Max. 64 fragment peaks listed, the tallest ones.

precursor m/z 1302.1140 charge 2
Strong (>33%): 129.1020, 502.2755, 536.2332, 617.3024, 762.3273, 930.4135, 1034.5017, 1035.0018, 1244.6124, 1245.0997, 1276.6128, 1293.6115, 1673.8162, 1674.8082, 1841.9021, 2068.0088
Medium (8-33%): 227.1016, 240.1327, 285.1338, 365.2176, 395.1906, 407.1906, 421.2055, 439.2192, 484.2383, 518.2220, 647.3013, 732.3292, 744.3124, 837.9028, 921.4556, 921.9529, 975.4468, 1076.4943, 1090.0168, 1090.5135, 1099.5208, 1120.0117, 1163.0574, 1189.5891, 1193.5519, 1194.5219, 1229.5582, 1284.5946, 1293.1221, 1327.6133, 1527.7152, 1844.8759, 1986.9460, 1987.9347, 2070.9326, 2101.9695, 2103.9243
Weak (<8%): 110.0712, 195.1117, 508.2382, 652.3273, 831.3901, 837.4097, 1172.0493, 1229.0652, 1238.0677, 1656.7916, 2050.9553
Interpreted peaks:
* 365.2176 = y3 +FAK
* 502.2755 = y4 +H
* 617.3024 = y5 +D
* 732.3292 = y6 +D
* 831.3901 = y7 +V
* 975.4468 = y9 +GS
* 1076.4943 = y10 +T
* 1189.5891 = y11 +I
* 1276.6128 = y12 +S
* 1673.8162 = y16
* 837.4097 = y16++
* 1841.9021 = y18 +PA
* 921.4556 = y18++
* 2068.0088 = y20 +PE
* 1034.5017 = y20++
* 1163.0574 = y22++ +KE
* 1244.6124 = y23++ +Y
* 407.1906 = b3 +N[+0.9840]YK
* 536.2332 = b4 +E
* 762.3273 = b6 +PE
* 930.4135 = b8 +PA
* 1327.6133 = b12
* 1527.7152 = b14 +SI
* 1986.9460 = b19
* 2101.9695 = b20 +D
* 1120.0117 = b21++ +H
* 1193.5519 = b22++ +F
* 1229.0652 = b23++ +A
* 129.1020 = y1-H2O
* 1656.7916 = y16-NH3
* 2050.9553 = y20-NH3
* 1090.0168 = y21-H2O++
* 1090.5135 = y21-NH3++
* 518.2220 = b4-H2O
* 744.3124 = b6-H2O
* 508.2382 = a4
* 1293.1221 = parent-H2O++
* 1293.6115 = parent-NH3++
* 227.1016 = EP internal
* 285.1338 = HF internal
* 395.1906 = PEPA internal
* 421.2055 = YKE internal
* 484.2383 = KEPE internal
* 110.0712 = immonium H
* 921.9529 = y18++ iso1
* 1035.0018 = y20++ iso1
* 1229.5582 = b23++ iso1
* 1674.8082 = y16 iso1
* 1987.9347 = b19 iso1
Candidates, best first:
* N[+0.9840]YKEPEPAPNSVSITGSVDDHFAK	secure, 99%
PTMs: deamidation on N1
Molecular formula: C114H171N29O41
Theoretical neutral mass: 2602.2187 Da
From protein: Transcription cofactor vestigial-like protein 4 (VGLL4, Q14135)
Protein positions: 220-243
Neutral mass: 2602.213 Da

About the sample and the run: Taxon: Homo sapiens. Proteins were proteolysed with trypsin. How were the ions fragmented? By HCD.